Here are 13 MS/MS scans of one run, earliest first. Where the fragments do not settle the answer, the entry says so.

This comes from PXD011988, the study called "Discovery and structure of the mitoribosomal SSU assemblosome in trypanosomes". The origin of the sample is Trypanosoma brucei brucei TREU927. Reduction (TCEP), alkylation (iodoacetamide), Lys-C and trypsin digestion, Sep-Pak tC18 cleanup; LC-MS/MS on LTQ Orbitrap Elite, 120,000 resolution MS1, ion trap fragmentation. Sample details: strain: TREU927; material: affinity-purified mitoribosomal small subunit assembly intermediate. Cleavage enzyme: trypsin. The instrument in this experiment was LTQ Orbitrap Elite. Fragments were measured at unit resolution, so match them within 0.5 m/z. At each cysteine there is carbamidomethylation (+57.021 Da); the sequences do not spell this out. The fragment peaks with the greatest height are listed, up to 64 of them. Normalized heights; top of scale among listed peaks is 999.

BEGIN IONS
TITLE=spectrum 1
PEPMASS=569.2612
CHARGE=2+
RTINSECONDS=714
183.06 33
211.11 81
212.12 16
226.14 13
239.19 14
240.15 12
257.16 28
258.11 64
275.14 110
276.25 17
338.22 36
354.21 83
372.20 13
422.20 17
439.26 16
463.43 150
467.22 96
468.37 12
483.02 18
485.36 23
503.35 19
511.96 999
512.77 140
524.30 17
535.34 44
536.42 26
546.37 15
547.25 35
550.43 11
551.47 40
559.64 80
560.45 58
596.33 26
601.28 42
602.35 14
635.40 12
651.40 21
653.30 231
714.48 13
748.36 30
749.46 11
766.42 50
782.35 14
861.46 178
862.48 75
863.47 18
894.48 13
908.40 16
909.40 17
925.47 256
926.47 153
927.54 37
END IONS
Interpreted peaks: [(338.22, "y2"), (354.21, "b3-H2O"), (467.22, "y3"), (485.36, "b4"), (596.33, "y4"), (653.30, "y5"), (748.36, "y6-H2O"), (766.42, "y6")]
Peptide: ENQLGEEYR
Assignment confidence: secure
Share of listed intensity explained: 16%
Species: Trypanosoma brucei

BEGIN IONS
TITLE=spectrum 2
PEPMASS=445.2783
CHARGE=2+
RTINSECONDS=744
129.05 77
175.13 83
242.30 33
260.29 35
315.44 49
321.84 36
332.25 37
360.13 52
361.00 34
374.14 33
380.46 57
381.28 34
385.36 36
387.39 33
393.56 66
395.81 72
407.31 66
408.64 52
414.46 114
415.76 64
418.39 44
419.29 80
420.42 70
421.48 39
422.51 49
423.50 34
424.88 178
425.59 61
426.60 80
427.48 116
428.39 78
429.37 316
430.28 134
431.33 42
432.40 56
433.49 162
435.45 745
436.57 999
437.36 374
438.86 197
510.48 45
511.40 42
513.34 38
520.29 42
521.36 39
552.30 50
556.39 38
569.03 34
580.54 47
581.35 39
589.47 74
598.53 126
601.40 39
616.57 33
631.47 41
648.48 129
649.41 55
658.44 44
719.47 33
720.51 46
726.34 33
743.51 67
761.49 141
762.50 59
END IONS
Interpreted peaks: [(242.30, "b2"), (407.31, "y3"), (436.57, "precursor-H2O++"), (520.29, "y4"), (580.54, "b5"), (648.48, "y5"), (649.41, "y5 iso1"), (761.49, "y6"), (762.50, "y6 iso1")]
Peptide: KIQLPYK
Assignment confidence: probable
Share of listed intensity explained: 25%
Species: Trypanosoma brucei

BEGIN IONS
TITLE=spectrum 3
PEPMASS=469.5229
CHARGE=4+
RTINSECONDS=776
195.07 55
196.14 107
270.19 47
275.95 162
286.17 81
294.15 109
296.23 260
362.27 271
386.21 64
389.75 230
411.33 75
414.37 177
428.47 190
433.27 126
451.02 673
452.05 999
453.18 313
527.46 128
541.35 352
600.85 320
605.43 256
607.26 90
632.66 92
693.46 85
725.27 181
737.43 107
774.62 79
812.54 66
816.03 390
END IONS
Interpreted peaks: no ion series assigned
Peptide: unassigned

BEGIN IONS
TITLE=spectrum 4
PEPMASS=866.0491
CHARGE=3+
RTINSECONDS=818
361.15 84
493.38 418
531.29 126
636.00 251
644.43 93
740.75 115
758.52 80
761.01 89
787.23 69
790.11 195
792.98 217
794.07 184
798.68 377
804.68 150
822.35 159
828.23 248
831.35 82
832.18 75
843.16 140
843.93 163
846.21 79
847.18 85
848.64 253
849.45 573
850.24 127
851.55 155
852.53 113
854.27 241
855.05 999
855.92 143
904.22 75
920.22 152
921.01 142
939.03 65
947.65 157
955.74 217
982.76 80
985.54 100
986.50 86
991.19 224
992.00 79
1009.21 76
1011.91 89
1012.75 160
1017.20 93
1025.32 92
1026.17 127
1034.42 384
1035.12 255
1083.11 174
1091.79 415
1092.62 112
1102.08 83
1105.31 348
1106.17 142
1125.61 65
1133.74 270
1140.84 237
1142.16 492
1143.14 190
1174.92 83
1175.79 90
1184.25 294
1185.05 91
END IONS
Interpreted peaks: no ion series assigned
Peptide: none found

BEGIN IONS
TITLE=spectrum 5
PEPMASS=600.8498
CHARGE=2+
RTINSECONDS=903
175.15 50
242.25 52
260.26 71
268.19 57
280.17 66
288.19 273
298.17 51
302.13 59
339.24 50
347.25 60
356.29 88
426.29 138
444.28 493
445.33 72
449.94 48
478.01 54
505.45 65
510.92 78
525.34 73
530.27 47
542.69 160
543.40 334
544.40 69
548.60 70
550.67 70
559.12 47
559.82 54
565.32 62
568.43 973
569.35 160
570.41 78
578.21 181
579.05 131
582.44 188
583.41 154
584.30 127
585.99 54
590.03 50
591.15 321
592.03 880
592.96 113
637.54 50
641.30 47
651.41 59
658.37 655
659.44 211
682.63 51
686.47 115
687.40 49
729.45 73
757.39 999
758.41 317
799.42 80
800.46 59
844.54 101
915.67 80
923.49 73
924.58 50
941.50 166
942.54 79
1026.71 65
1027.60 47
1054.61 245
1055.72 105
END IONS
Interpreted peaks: [(260.26, "y2"), (347.25, "y3"), (356.29, "y7-H2O++"), (426.29, "y4-H2O"), (444.28, "y4"), (445.33, "y4 iso1"), (525.34, "y5-H2O"), (543.40, "y5"), (544.40, "y5 iso1"), (592.03, "precursor-H2O++"), (641.30, "b6-NH3"), (658.37, "b6"), (659.44, "b6 iso1"), (757.39, "b7"), (758.41, "b7 iso1"), (923.49, "b9-H2O"), (941.50, "b9"), (942.54, "b9 iso1"), (1054.61, "b10"), (1055.72, "b10 iso1")]
Peptide: RITTGEVPSLK
Assignment confidence: probable
Share of listed intensity explained: 52%
Species: Trypanosoma brucei

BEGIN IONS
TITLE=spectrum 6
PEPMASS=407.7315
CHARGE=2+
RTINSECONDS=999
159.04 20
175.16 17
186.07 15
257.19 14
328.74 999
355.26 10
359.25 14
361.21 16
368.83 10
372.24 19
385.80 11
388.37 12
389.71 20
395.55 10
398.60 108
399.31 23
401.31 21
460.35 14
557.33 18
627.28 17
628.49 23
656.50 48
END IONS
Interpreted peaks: [(328.74, "y5++"), (355.26, "b4"), (398.60, "precursor-H2O++"), (460.35, "y3"), (656.50, "y5")]
Peptide: ASPVVWR
Assignment confidence: probable
Share of listed intensity explained: 81%

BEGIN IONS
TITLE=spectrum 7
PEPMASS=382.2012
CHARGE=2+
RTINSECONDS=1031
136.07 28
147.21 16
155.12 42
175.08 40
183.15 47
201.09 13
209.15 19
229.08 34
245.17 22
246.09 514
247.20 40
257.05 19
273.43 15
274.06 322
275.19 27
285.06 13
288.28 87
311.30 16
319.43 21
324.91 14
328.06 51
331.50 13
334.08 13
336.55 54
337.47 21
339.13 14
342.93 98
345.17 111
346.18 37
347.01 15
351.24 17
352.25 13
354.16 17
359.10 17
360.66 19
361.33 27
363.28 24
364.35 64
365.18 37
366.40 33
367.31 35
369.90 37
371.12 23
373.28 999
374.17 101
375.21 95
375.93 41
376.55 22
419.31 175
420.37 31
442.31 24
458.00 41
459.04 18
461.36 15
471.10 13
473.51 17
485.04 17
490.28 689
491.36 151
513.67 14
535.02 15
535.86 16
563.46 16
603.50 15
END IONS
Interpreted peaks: no ion series assigned
Peptide: unknown

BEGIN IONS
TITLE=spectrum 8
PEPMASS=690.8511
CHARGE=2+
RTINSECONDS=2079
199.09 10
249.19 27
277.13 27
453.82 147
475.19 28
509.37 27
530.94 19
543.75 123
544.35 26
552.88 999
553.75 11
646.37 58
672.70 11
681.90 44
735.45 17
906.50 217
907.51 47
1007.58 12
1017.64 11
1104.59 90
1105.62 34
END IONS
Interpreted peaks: [(249.19, "a2"), (277.13, "b2"), (453.82, "y7++"), (475.19, "b4"), (543.75, "y9-H2O++"), (552.88, "y9++"), (646.37, "y5"), (681.90, "precursor-H2O++"), (735.45, "b6"), (906.50, "y7"), (907.51, "y7 iso1"), (1104.59, "y9"), (1105.62, "y9 iso1")]
Peptide: YLPTPYPCTIR
Assignment confidence: probable
Share of listed intensity explained: 94%
Species: Trypanosoma brucei

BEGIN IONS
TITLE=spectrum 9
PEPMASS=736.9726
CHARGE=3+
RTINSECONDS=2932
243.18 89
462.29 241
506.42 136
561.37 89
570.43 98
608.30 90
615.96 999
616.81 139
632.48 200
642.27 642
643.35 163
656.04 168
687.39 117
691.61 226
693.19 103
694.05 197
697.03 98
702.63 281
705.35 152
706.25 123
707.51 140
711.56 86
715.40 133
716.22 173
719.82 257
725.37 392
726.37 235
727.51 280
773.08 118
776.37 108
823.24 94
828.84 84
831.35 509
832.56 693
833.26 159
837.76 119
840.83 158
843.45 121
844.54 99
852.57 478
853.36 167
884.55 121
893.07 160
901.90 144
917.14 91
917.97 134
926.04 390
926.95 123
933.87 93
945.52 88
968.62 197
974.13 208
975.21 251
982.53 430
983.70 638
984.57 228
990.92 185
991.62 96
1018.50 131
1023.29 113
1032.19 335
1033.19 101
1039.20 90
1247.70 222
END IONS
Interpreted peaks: no ion series assigned
Peptide: unassigned

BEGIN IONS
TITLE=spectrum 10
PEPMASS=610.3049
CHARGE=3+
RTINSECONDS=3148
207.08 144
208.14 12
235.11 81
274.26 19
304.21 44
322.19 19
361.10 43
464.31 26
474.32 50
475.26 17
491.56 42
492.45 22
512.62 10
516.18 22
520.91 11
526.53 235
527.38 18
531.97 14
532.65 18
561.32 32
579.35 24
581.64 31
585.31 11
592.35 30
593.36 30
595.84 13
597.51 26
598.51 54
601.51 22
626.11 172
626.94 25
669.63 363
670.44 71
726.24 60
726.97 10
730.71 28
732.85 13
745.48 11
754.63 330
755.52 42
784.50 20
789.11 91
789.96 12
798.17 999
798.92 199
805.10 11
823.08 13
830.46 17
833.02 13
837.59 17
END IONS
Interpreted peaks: [(207.08, "a2"), (235.11, "b2"), (304.21, "b3-H2O"), (361.10, "b4-H2O"), (474.32, "b5-H2O"), (475.26, "b5-H2O iso1"), (491.56, "y8++"), (526.53, "y15-H2O+++"), (561.32, "b6-H2O"), (579.35, "b6"), (597.51, "y10++"), (601.51, "y5"), (626.11, "y11++"), (669.63, "y12++"), (754.63, "y14++"), (784.50, "b15-H2O++"), (789.11, "y15-H2O++"), (798.17, "y15++")]
Peptide: SFSGLSGPDGHWIMLPK
Assignment confidence: probable
Share of listed intensity explained: 75%
Species: Trypanosoma brucei

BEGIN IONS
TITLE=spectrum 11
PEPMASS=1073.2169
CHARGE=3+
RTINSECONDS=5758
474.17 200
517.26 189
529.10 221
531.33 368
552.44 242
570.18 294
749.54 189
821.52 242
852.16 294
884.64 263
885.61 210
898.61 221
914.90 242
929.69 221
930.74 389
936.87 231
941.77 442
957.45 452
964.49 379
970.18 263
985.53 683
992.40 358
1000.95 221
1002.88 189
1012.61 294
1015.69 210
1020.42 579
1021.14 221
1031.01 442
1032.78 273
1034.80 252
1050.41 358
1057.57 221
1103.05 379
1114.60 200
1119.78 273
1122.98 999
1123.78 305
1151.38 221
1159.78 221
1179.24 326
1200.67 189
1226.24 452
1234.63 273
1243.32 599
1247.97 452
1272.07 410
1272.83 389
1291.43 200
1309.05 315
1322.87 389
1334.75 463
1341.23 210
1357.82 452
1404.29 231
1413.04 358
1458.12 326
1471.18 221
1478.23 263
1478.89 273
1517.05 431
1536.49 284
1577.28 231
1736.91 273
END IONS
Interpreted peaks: no ion series assigned
Peptide: not identified

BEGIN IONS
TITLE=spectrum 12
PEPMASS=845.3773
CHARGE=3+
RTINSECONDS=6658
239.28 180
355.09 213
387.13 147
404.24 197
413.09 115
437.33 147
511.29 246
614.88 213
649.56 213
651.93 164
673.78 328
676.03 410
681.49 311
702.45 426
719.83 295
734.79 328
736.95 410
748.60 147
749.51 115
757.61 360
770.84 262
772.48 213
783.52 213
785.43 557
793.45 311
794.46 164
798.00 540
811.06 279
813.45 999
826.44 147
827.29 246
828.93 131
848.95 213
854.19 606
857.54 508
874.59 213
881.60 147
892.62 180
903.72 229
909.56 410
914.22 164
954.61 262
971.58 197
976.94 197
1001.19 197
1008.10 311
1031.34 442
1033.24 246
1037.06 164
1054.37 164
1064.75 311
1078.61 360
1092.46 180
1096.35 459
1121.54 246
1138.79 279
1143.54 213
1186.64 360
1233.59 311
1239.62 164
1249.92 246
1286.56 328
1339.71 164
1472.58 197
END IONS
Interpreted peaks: no ion series assigned
Peptide: unknown

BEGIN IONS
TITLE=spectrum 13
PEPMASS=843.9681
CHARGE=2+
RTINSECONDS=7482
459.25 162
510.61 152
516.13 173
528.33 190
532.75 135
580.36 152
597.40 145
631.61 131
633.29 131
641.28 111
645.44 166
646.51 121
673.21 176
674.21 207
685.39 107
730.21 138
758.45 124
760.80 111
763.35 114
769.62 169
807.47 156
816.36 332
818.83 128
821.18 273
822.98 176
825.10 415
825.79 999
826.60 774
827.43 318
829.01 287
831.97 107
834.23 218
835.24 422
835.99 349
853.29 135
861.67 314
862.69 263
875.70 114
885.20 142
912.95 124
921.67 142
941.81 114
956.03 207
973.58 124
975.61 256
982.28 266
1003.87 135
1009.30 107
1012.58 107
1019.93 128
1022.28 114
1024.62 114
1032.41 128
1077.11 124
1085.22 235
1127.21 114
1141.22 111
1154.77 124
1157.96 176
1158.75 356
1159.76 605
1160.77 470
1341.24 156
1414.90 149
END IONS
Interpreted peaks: no ion series assigned
Peptide: not identified